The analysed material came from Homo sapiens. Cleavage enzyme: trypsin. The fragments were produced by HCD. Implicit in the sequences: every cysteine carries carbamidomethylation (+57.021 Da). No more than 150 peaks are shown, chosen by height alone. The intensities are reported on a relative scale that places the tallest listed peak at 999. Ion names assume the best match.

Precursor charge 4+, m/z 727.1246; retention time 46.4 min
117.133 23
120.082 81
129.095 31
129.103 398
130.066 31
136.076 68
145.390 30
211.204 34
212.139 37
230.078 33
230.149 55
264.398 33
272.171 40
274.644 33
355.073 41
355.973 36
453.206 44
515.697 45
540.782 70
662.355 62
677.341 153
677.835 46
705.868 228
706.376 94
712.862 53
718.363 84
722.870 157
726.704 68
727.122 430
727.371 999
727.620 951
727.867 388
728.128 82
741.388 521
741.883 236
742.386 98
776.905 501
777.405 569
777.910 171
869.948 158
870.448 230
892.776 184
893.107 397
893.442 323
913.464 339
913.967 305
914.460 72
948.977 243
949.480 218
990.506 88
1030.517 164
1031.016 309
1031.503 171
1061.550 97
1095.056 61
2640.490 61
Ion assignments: 120.082 [Imm-F]; 136.076 [Imm-Y]; 212.139 [b2-H2O]; 230.078 [int. DN]; 230.149 [b2]; 540.782 [b9²⁺]; 662.355 [y11²⁺]; 677.341 [b11²⁺]; 705.868 [y12²⁺]; 706.376 [y12²⁺+i]; 712.862 [b12²⁺]; 718.363 [b6]; 722.870 [prec-NH3⁴⁺]; 727.122 [prec⁴⁺]; 727.371 [prec⁴⁺+i]; 727.620 [prec⁴⁺+2i]; 727.867 [prec⁴⁺+3i]; 741.388 [y13²⁺]; 776.905 [y14²⁺]; 777.405 [y14²⁺+i]; 777.910 [y14²⁺+2i]; 869.948 [y15²⁺]; 870.448 [y15²⁺+i]; 892.776 [y23³⁺]; 893.107 [y23³⁺+i]; 893.442 [y23³⁺+2i]; 913.464 [y16²⁺]; 913.967 [y16²⁺+i]; 948.977 [y17²⁺]; 949.480 [y17²⁺+i]; 1030.517 [y18²⁺]; 1031.016 [y18²⁺+i]
Putative peptide: TKKDNMKYASWAASQINRAYQFAGR, very likely, 90%
Elemental formula: C128H197N39O37S
Theoretical neutral mass: 2904.4453 Da
Precursor mass error: +8.2 ppm
Matched intensity: 82%
Bonds covered: 10 of 24
Order not shown by the fragments: T1-K2, K3-M6, Q15-R25